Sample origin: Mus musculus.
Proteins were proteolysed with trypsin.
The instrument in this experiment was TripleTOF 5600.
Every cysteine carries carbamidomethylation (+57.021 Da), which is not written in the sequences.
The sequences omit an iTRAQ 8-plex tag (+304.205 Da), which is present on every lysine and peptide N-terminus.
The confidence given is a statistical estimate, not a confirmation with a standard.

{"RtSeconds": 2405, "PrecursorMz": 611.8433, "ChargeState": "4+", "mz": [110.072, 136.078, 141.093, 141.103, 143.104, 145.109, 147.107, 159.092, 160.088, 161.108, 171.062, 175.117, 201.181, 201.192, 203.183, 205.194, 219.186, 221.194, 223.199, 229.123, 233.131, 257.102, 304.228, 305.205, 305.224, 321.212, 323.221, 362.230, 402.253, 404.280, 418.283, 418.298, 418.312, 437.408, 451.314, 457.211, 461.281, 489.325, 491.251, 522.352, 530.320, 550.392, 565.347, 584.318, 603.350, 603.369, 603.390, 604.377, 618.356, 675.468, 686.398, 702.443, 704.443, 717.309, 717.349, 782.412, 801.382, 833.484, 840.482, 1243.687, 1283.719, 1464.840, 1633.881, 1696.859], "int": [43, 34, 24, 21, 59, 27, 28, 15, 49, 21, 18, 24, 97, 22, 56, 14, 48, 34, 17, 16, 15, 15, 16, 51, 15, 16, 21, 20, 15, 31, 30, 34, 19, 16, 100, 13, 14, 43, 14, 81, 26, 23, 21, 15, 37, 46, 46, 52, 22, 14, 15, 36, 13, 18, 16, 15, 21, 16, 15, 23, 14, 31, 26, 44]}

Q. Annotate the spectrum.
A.
immonium Y	136.078
b_1	418.298
y_1	451.314
b_2	489.325
y_2	522.352
y_7-18(2+)	565.347
b_3	603.369
b_4	702.443
b_11-18(2+)	782.412
b_5	833.484
y_10	1464.840
b_12	1696.859

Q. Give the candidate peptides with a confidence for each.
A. LANVMM[Oxidation]GPYRQDLLAK
Reliability: 0.95

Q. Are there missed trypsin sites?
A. No cut occurred after R10, so the count is 1.

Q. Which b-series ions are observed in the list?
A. b1, b2, b3, b4, b5 and b12.

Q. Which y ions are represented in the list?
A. y1, y2 and y10.